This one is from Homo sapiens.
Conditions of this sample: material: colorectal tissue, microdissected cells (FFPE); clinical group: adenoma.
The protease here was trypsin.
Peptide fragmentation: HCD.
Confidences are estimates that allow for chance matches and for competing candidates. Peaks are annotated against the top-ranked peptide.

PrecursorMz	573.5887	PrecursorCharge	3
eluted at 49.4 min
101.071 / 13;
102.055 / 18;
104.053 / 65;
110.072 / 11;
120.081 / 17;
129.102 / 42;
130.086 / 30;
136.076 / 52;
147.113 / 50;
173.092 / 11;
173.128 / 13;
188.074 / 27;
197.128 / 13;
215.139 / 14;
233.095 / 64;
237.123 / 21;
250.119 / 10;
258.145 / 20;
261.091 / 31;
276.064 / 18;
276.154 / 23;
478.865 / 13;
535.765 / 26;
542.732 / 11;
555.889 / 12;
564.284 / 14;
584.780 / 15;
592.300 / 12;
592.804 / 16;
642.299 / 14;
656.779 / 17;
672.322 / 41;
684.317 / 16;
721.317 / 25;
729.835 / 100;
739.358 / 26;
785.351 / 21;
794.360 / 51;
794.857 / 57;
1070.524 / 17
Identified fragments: 147.113 y1+, 276.154 y2+, 1070.524 y9+, 535.765 y9++, 672.322 y11++, 729.835 y12++, 794.360 y13++, 261.091 b2+, 129.102 y1-H2O+, 130.086 y1-NH3+, 258.145 y2-H2O+, 721.317 y12-NH3++, 785.351 y13-H2O++, 233.095 a2+, 276.064 internal N[+0.9840]C[+57.0215], 102.055 imm E, 104.053 imm M, 110.072 imm H, 794.857 y13++ iso1
ID: MEN[+0.9840]C[+57.0215]LGESRHEVEK (prob. 99%)
Modifications: deamidation on N3 and carbamidomethylation on C4 | Observed mass: 1717.744 Da | Order not shown by the fragments: C4-L5, G6-V12